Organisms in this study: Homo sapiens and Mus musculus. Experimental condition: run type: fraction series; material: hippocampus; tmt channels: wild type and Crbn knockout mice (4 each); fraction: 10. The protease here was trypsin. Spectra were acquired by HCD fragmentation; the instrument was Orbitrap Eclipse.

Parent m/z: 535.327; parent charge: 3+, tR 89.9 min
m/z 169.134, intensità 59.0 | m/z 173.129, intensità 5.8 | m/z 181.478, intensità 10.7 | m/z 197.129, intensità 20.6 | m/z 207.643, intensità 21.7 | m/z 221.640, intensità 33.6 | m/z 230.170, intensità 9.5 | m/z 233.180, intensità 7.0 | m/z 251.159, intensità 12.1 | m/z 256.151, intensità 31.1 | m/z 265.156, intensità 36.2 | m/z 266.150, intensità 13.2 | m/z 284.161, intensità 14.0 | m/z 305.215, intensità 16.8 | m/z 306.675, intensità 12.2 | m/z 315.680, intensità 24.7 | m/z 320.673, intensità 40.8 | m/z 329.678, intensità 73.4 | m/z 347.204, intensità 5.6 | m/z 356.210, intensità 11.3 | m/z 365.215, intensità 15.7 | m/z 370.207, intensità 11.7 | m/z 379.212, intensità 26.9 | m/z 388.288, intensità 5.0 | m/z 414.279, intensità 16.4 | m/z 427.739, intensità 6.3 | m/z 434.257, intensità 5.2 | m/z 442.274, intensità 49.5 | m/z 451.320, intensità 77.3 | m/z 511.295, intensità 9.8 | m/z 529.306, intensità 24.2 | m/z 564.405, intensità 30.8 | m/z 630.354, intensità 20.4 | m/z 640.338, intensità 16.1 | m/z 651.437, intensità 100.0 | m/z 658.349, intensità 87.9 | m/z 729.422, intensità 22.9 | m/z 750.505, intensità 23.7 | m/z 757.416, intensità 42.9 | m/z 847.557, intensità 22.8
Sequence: (tmtpro)-HSEVPVSLK(tmtpro) (prob. 0.99)
PTMs: a TMTpro tag on the N-terminus and a TMTpro tag on K9
Elemental formula: C60[13C]14H124N14[15N]4O20
Share of listed intensity explained: 86%
Specificity: one end was not made by the enzyme
Identified fragments:
- y1, 451.320
- y2, 564.405
- y3, 651.437
- y4, 750.505
- y5, 847.557
- b1, 442.274
- b1++, 221.640
- b2, 529.306
- b2++, 265.156
- b3, 658.349
- b3++, 329.678
- b4, 757.416
- b4++, 379.212
- b5++, 427.739
- b2-H2O, 511.295
- b2-H2O++, 256.151
- b3-H2O, 640.338
- b3-H2O++, 320.673
- b4-H2O++, 370.207
- a1, 414.279
- a3, 630.354
- a4, 729.422
- int. VP-CO, 169.134
- int. VP, 197.129
- int. PVS-H2O, 266.150
- int. PVS, 284.161
- intact tag, 305.215